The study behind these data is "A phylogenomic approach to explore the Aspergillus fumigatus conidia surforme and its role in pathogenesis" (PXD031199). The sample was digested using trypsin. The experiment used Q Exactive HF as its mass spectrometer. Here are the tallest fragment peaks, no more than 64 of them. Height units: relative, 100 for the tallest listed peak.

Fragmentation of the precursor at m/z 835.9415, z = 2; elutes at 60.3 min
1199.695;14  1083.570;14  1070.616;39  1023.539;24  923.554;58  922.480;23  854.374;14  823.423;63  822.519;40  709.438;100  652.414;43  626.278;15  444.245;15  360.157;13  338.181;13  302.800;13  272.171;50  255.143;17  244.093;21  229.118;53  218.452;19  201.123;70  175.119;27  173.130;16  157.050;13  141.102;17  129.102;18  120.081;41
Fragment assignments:
m/z 175.119: y1
m/z 272.171: y2
m/z 652.414: y6
m/z 709.438: y7
m/z 822.519: y8
m/z 923.554: y9
m/z 1199.695: y11
m/z 229.118: b2
m/z 255.143: y2-NH3
m/z 201.123: a2
m/z 244.093: DQ internal
m/z 120.081: imm. F
Best match: DLDQEFTLGPGILPR
P(correct): 0.99
Alternatives: nothing close
Elemental formula: C75H119N19O24 | Calculated monoisotopic mass: 1669.8675 Da | Measured neutral mass: 1669.868 Da | Order taken from the database: D1-L2, D3-Q4, E5-F6, P10-L13